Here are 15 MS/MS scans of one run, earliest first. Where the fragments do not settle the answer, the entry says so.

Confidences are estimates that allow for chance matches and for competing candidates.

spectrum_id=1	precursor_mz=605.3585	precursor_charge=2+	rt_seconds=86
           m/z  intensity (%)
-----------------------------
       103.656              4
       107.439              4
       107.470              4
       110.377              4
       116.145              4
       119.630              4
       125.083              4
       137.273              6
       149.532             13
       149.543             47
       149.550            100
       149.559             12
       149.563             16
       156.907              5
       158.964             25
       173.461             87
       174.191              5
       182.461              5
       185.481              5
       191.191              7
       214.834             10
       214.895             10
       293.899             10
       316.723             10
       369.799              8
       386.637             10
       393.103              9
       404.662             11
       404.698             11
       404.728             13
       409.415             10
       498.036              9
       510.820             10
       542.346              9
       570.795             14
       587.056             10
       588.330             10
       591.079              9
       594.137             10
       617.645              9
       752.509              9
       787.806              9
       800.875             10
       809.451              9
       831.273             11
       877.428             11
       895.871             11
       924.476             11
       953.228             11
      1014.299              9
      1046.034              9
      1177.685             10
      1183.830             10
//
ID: unassigned

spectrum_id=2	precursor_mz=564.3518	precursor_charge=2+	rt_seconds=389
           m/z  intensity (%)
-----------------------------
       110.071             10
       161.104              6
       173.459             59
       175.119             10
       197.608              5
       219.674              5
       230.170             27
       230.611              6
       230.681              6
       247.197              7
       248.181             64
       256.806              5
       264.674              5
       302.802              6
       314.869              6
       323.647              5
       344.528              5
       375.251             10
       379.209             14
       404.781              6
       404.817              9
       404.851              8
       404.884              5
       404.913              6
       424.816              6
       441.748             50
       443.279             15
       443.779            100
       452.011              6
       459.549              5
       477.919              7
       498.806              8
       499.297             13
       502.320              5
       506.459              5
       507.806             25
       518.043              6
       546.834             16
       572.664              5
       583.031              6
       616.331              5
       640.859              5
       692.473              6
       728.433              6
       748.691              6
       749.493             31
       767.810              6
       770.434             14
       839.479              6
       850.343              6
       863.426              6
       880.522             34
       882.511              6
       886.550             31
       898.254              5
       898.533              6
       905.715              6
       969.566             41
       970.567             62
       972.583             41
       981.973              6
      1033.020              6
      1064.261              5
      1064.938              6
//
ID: unidentified

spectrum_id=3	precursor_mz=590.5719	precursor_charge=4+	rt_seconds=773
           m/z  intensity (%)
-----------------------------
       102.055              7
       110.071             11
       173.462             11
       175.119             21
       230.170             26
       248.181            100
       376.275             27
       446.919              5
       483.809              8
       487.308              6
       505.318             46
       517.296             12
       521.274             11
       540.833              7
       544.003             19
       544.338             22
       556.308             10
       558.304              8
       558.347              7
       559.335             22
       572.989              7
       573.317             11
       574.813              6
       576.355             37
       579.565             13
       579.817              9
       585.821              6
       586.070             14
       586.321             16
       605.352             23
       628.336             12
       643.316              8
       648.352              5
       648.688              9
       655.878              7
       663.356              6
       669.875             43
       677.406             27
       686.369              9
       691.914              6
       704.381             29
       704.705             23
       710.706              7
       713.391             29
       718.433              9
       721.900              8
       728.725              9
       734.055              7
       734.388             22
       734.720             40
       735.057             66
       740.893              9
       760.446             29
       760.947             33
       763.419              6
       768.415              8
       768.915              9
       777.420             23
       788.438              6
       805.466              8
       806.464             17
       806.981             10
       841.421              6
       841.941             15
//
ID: [+229.1629]-K[+229.1629]HLENEESQETAEK[+229.1629]
Confidence: almost certain, 98%
Next best: none in contention
Molecular formula: C92[13C]12H170N23[15N]3O35
Protein match: Protein FAM170A (FAM170A, A1A519)
Interpreted peaks: 102.055 is imm. E | 110.071 is imm. H | 230.170 is tag ion | 376.275 is y1 | 446.919 is b7^3+ | 483.809 is b4^2+ | 487.308 is y2-18 | 505.318 is y2 | 540.833 is b5^2+ | 558.347 is y3-18 | 559.335 is y3-17 | 576.355 is y3 | 586.070 is parent-18^4+ | 586.321 is parent-17^4+ | 605.352 is b6^2+ | 669.875 is b7^2+ | 677.406 is y4 | 704.381 is b8-18^2+ | 713.391 is b8^2+ | 768.415 is b9-18^2+ | 768.915 is b9-18^2+ 13C | 777.420 is b9^2+ | 788.438 is y5-18 | 841.941 is b10^2+

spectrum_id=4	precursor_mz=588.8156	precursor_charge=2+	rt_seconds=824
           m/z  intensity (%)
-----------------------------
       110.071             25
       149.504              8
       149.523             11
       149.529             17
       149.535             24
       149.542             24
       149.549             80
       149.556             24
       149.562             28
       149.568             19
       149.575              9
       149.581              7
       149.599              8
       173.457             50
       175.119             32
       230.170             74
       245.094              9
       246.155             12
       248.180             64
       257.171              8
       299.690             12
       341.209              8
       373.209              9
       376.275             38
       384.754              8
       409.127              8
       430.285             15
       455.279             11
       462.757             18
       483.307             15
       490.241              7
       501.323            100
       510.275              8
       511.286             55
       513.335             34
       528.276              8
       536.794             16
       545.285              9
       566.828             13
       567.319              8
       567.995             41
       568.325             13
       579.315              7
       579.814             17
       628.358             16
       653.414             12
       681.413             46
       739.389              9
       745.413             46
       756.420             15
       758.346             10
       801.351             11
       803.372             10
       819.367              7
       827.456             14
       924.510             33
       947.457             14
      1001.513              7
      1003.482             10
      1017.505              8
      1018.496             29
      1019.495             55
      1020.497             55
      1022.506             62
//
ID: no confident match
Some peaks fit a peptide that may have been co-isolated: [+229.1629]-TVAPM[+15.9949]PPAQDHK[+229.1629]/3 at m/z 589.33, with 376.275 is y1 | 430.285 is b2 | 501.323 is b3 | 513.335 is y2 | 628.358 is y3 | 745.413 is b5 | 756.420 is y4 | 827.456 is y5 | 924.510 is y6

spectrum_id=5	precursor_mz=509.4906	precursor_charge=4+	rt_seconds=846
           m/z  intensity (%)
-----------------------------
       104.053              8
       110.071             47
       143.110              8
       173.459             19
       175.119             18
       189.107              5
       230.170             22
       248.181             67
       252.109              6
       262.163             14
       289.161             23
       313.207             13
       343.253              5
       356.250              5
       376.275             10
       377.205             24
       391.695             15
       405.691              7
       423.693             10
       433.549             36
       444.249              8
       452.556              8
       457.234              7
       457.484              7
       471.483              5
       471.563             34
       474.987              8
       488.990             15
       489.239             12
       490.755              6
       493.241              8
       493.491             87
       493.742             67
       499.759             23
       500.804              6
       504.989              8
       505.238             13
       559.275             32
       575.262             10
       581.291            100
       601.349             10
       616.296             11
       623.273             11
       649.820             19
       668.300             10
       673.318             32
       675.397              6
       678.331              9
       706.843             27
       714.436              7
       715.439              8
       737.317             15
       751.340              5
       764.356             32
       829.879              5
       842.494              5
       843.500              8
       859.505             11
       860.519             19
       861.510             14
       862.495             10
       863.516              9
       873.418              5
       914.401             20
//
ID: unidentified

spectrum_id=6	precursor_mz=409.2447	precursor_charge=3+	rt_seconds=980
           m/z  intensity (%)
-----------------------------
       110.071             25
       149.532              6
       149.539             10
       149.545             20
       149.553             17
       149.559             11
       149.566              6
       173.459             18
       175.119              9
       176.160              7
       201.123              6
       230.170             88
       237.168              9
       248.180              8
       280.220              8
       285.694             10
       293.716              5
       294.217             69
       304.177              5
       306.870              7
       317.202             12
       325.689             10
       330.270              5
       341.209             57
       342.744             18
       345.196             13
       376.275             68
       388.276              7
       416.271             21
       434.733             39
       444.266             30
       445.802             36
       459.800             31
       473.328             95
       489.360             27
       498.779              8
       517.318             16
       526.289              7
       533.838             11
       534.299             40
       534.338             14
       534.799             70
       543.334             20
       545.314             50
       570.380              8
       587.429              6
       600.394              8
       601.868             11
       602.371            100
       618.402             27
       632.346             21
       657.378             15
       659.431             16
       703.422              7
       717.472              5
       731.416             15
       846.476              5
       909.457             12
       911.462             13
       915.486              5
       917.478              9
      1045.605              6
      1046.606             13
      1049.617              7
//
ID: unassigned

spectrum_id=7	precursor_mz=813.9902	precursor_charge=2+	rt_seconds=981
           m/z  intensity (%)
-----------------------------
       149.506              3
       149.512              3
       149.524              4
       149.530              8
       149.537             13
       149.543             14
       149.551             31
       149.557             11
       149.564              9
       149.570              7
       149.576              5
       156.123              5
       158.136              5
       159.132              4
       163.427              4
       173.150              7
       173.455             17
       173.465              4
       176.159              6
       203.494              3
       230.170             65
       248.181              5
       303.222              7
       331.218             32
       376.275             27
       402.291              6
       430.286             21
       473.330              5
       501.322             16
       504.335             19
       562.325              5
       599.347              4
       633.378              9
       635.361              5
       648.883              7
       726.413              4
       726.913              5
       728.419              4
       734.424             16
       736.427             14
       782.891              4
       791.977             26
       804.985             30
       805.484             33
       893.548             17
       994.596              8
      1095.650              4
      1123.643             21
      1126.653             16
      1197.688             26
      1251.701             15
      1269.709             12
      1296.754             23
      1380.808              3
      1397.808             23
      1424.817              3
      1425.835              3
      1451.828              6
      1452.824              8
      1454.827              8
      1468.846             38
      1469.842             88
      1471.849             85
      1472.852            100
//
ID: none found

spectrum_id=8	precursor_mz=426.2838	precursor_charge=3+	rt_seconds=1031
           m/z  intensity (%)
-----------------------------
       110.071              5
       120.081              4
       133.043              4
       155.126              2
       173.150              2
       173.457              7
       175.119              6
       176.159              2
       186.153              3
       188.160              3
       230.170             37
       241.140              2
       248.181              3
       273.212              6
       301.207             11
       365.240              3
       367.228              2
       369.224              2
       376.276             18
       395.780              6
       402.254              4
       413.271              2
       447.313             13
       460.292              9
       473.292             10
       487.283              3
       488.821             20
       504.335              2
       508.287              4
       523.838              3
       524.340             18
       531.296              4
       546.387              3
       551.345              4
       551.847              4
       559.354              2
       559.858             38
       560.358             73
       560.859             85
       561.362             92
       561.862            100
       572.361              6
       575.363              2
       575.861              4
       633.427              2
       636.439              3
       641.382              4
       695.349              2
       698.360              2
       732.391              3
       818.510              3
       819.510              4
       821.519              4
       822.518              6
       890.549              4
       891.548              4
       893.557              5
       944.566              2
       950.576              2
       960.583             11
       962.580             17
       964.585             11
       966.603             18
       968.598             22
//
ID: no peptide assigned

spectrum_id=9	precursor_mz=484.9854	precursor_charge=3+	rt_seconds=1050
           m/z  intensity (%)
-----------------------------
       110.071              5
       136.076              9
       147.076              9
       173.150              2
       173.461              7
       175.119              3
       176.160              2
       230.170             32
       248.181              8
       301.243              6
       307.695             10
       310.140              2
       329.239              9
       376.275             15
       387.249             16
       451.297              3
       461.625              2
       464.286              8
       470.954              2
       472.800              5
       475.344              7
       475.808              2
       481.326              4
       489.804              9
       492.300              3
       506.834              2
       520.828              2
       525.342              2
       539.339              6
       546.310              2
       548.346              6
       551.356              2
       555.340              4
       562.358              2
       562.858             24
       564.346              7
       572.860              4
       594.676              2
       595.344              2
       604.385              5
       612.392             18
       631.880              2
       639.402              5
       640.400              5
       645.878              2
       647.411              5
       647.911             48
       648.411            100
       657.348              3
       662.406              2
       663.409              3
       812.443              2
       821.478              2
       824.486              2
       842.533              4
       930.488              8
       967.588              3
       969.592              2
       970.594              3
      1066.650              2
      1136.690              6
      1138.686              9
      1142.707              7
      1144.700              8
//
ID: no reliable match

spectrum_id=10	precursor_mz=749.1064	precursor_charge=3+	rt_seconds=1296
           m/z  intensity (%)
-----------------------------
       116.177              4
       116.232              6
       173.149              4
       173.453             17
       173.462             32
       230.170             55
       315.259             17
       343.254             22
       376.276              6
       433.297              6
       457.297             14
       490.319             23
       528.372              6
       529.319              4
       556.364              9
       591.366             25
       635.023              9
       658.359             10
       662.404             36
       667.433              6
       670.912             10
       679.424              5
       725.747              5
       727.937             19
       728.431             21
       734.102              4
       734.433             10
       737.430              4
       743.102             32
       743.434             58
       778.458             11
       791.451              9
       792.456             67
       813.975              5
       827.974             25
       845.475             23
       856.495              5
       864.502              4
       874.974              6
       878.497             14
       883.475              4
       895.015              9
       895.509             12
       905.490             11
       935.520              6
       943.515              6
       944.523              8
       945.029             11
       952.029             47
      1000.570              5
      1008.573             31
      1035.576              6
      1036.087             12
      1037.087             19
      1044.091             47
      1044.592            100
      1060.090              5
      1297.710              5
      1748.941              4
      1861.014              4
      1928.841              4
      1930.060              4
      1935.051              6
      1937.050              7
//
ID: unknown

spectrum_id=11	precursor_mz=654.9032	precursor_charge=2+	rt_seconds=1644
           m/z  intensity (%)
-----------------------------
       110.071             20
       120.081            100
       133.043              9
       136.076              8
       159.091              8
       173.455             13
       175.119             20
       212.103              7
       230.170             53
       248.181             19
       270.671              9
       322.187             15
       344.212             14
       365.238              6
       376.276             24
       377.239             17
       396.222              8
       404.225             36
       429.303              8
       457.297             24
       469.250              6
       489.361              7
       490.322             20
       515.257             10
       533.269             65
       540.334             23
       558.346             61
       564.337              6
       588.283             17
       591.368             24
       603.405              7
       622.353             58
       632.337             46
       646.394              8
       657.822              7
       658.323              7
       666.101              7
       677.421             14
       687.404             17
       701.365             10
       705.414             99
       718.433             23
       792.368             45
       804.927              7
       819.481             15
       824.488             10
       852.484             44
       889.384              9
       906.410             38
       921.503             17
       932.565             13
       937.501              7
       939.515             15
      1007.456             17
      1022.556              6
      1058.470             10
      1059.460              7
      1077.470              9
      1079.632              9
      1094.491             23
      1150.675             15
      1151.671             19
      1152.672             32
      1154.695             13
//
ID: [+229.1629]-FIIDNTK[+229.1629]
Confidence: about even, 60%
Next best: none in contention
Interpreted peaks: 120.081 is imm. F | 230.170 is tag ion | 376.276 is y1 | 377.239 is b1 | 490.322 is b2 | 591.368 is y3 | 603.405 is b3 | 718.433 is b4 | 819.481 is y5 | 932.565 is y6

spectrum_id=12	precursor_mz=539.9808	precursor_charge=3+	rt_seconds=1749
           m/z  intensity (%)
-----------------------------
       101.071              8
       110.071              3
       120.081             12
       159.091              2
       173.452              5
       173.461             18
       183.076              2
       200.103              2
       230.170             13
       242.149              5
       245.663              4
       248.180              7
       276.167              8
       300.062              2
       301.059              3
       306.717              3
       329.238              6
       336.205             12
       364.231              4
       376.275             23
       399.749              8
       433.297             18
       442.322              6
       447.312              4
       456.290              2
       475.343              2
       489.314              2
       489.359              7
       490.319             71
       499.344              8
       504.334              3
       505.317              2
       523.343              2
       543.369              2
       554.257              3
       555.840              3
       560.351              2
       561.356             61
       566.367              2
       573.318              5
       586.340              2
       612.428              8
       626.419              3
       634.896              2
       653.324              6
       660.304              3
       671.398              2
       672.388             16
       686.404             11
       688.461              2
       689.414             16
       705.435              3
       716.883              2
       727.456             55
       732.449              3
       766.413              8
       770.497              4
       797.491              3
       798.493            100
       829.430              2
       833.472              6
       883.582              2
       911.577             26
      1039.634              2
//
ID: unidentified

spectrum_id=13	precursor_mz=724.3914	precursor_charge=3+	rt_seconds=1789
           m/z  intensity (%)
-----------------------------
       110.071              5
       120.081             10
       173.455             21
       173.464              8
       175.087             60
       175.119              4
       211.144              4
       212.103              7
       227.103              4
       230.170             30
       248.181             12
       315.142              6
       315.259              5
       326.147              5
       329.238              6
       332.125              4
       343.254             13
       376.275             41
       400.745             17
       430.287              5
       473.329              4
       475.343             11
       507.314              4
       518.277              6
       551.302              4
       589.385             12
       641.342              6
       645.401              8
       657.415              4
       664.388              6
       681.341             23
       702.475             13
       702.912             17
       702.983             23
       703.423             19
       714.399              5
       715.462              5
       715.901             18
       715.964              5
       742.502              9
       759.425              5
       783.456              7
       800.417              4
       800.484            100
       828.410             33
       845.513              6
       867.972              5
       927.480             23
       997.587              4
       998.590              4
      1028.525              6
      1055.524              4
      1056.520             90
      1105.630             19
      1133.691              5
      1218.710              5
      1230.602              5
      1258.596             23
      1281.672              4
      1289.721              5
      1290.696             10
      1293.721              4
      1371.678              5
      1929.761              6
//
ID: no reliable match

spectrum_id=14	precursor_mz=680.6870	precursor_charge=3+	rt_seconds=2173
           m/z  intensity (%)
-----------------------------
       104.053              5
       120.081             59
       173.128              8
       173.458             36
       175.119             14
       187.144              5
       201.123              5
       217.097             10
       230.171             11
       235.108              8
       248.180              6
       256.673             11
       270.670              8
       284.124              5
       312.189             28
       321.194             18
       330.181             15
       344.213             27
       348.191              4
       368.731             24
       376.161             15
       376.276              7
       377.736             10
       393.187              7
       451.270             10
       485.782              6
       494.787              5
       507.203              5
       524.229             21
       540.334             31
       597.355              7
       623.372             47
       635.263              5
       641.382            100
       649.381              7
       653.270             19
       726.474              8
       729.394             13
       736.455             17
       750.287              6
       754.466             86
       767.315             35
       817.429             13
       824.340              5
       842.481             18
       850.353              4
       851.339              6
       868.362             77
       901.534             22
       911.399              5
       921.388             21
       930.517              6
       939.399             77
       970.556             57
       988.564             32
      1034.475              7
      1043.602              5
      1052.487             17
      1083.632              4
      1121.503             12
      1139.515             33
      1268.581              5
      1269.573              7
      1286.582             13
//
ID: none found

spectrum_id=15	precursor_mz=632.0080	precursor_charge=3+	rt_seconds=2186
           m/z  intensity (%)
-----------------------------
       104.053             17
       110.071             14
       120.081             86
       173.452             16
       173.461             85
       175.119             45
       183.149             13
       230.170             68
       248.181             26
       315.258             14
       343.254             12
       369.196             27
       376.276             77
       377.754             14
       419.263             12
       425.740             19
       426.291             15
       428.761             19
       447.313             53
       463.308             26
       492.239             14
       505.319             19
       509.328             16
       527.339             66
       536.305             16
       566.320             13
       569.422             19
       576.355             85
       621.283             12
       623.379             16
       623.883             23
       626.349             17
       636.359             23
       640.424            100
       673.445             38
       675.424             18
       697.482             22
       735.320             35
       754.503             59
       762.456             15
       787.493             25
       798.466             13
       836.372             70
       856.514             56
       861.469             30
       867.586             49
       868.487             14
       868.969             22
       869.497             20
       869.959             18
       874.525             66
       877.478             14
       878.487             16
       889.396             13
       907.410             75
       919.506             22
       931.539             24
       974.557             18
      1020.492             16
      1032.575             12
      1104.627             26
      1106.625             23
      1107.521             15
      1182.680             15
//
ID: not identified

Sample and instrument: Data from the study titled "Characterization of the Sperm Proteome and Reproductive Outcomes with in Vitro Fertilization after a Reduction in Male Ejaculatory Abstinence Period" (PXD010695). Origin (species): Homo sapiens. Sample conditions: material: sperm from semen; clinical group: normal. Peptides were produced with trypsin as the protease. The fragmentation method was HCD, and the measurements were made on Orbitrap Fusion.